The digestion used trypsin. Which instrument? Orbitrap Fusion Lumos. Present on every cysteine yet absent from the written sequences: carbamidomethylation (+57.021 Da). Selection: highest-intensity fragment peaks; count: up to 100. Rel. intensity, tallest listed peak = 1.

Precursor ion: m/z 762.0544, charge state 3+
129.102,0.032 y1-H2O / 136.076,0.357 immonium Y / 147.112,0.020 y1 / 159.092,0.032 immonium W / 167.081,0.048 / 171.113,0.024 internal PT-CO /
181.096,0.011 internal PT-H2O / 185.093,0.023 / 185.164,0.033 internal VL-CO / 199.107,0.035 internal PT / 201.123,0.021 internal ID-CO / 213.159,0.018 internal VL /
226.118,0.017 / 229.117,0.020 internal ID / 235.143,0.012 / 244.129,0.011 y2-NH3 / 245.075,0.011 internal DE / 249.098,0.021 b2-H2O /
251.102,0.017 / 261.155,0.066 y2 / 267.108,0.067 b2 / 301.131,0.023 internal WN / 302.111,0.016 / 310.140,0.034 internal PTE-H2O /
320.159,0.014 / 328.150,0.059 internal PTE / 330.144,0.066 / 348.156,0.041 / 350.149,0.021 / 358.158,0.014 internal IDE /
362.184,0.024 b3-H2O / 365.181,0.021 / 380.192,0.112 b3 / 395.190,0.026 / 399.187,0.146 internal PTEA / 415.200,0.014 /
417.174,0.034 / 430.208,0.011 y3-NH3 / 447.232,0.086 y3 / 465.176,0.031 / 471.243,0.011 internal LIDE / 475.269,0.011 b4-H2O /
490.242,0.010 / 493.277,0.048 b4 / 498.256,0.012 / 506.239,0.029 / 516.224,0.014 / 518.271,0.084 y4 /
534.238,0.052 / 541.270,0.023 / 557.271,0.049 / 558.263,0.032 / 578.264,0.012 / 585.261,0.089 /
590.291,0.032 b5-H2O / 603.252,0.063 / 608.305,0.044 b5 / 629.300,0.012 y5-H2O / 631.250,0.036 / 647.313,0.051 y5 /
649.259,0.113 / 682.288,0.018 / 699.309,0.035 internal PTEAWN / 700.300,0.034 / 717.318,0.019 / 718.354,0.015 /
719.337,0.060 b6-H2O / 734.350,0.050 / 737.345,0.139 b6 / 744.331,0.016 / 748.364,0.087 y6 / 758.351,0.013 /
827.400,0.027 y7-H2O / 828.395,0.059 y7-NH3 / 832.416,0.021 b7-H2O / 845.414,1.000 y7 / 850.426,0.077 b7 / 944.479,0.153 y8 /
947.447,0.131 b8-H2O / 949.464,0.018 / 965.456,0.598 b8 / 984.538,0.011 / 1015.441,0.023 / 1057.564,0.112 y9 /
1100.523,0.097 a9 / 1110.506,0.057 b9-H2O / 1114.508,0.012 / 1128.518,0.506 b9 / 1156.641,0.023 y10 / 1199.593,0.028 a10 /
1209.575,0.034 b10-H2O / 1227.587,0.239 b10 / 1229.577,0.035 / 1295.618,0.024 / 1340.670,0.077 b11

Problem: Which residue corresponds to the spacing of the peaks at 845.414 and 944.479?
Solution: The separation is 99.065, consistent with valine (V) at residue mass 99.068.

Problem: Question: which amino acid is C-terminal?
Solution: It is lysine (K).

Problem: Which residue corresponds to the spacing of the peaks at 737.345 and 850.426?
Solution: The interval measures 113.081 and matches leucine or isoleucine (L/I), residue mass 113.084.

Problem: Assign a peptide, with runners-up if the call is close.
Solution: EHLIDELDYVLVPTEAWNK
Estimated probability: 99%
Lower-ranked matches: none in contention